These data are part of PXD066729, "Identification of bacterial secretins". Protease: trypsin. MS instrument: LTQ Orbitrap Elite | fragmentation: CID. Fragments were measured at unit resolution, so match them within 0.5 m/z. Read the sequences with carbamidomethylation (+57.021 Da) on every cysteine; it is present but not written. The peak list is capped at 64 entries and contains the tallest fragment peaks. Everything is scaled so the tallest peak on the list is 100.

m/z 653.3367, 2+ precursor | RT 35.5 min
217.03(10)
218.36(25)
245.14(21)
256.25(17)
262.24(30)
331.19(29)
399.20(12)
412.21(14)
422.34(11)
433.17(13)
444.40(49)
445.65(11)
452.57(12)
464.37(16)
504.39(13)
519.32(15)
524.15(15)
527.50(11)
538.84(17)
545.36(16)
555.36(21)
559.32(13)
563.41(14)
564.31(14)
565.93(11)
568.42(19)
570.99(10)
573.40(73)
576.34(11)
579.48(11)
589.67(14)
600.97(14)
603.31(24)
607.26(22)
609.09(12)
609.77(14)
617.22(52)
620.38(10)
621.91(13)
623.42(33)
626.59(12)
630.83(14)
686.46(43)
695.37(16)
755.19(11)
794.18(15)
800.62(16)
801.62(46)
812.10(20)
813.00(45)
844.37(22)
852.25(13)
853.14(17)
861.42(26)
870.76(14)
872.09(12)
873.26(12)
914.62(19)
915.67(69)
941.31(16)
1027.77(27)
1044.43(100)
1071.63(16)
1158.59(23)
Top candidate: FNENDLQ(+0.98)LIAK
Probability: 95%
Alternatives: nothing close
PTMs: deamidation on Q7 | Elemental formula: C58H92N14O20 | Calculated mass: 1304.6612 Da | Intensity explained: 42% | Protein match: Penicillin-binding protein activator LpoB (MXAN_5684, Q1D0K1) | Location: 43-53 | Neutral mass: 1304.659 Da | Order taken from the database: A10-K11
Matched peaks:
218.36 → y2
245.14 → b2-NH3
262.24 → b2
331.19 → y3
444.40 → y4
573.40 → y5
603.31 → b5-NH3
620.38 → b5
686.46 → y6
801.62 → y7
844.37 → b7-H2O
915.67 → y8
1044.43 → y9
1071.63 → b9-NH3
1158.59 → y10